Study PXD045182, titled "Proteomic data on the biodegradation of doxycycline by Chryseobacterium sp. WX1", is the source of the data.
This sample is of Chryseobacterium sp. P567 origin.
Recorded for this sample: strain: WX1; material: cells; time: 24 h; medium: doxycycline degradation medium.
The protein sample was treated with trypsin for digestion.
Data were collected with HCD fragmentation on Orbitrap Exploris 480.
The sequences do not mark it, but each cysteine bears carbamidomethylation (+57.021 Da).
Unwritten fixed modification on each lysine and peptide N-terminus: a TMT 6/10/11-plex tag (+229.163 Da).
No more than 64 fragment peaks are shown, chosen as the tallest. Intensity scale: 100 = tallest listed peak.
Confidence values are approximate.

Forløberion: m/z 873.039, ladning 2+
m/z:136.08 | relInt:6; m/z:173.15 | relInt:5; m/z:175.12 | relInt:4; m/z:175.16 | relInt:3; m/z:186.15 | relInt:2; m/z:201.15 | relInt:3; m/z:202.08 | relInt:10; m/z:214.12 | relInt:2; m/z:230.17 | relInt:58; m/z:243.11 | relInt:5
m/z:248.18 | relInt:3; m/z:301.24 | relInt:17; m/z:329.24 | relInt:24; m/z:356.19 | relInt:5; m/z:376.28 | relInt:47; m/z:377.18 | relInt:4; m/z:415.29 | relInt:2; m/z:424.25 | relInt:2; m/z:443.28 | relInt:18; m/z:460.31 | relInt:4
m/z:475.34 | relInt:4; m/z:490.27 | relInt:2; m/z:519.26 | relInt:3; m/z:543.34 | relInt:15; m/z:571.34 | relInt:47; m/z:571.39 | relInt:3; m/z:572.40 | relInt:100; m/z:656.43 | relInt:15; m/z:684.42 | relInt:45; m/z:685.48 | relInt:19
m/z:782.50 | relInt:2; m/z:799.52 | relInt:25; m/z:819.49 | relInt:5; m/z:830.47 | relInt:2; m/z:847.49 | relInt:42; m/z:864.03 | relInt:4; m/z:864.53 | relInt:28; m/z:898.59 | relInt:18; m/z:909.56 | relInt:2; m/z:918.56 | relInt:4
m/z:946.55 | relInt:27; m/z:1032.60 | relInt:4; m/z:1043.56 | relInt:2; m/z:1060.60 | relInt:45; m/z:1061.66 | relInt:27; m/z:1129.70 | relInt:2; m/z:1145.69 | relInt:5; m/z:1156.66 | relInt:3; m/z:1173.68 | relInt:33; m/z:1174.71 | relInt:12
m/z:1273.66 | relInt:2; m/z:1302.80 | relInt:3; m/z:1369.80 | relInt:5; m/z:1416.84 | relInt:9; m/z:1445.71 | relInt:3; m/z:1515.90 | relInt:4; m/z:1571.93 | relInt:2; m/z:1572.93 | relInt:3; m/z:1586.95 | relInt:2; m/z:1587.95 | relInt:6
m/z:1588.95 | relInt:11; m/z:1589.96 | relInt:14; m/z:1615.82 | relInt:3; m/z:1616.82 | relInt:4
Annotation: y1 +K = 376.28 | y2 +V = 475.34 | y3 +P = 572.40 | y4 +L = 685.48 | y5 +N = 799.52 | y6 +V = 898.59 | y7 +Y = 1061.66 | y9 +QI = 1302.80 | y10 +N = 1416.84 | b1 +V = 329.24 | b2 +N = 443.28 | b3 +Q = 571.34 | b4 +I = 684.42 | b5 +Y = 847.49 | b6 +V = 946.55 | b7 +N = 1060.60 | b8 +L = 1173.68 | b10 +PV = 1369.80 | y5-NH3 = 782.50 | b5-NH3 = 830.47 | b8-NH3 = 1156.66 | a1 = 301.24 | a2 = 415.29 | a3 = 543.34 | a4 = 656.43 | a5 = 819.49 | a6 = 918.56 | a7 = 1032.60 | a8 = 1145.69 | parent-H2O++ = 864.03 | parent-NH3++ = 864.53 | VN internal = 214.12 | NQ internal = 243.11 | NQI internal = 356.19 | YVN internal = 377.18 | IYVN internal = 490.27 | NQIY internal = 519.26 | immonium Y = 136.08 | intact tag = 230.17
Ranked matches:
- VNQIYVNLPVK [firm, 99%]
Chemical formula: C76[13C]8H139N17[15N]2O20
Explained intensity: 87%
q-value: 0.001
Neutral mass: 1744.063 Da
Order not shown by the fragments: none